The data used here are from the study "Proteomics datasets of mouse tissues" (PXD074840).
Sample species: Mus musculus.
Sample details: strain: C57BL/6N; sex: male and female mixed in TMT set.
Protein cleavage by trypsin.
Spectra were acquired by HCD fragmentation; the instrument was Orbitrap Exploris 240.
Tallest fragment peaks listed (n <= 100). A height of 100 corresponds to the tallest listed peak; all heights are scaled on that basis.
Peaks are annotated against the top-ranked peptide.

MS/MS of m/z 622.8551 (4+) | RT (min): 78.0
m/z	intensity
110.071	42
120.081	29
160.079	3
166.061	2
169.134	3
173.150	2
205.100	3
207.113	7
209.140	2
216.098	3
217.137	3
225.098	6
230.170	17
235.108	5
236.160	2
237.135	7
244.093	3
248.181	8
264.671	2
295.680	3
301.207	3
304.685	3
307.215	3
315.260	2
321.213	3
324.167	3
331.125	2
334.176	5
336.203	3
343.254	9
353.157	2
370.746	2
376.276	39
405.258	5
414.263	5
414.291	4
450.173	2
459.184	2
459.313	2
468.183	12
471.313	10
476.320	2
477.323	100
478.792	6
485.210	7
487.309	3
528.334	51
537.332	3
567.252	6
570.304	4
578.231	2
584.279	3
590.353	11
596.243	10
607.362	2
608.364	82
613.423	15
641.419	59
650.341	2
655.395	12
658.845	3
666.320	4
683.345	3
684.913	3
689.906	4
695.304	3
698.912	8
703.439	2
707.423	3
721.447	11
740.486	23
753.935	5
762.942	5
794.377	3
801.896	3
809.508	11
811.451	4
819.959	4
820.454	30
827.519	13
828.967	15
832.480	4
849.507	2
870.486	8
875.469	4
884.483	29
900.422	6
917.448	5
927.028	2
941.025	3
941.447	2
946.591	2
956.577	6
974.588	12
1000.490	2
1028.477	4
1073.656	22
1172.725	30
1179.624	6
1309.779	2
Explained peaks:
y1 +K(+229.16)	376.276
y2 +T	477.323
y3 +M	608.364
y3++	304.685
y4 +I	721.447
y5 +Q	849.507
y8 +SQD	1179.624
y9++ +H	658.845
b1 +(+229.16)-L	343.254
b2 +Q	471.313
b3 +G	528.334
b4 +L	641.419
b5 +V	740.486
b6 +S	827.519
b7 +F	974.588
b8 +V	1073.656
b9 +V	1172.725
b10 +H	1309.779
b10++	655.395
b11++ +S	698.912
b12++ +Q	762.942
b13++ +D	820.454
b14++ +Q	884.483
b15++ +I	941.025
y2-H2O	459.313
y3-H2O	590.353
y3-H2O++	295.680
y4-H2O	703.439
y5-NH3	832.480
b6-H2O	809.508
b7-H2O	956.577
b11-H2O++	689.906
b12-H2O++	753.935
b13-H2O++	811.451
a1	315.260
a4	613.423
a7	946.591
int(SF-CO)	207.113
int(VH-CO)	209.140
int(SQ)	216.098
int(HS)	225.098
int(SF)	235.108
int(VH)	237.135
int(QD)	244.093
int(VHS)	324.167
int(SQD)	331.125
int(VSF)	334.176
int(VVH)	336.203
int(HSQ)	353.157
int(SQDQ)	459.184
int(HSQD)	468.183
imm(H)	110.071
imm(F)	120.081
tag ion	230.170
Likeliest peptide: (+229.16)-LQGLVSFVVHSQDQIMTK(+229.16)
Match probability: 0.99
Precursor mass error: -0.5 ppm; Matched intensity: 81%; Protein: Glycine N-acyltransferase (Glyat, Q91XE0); Residues: 239-256; Species: Mus musculus; Precursor neutral mass: 2487.391 Da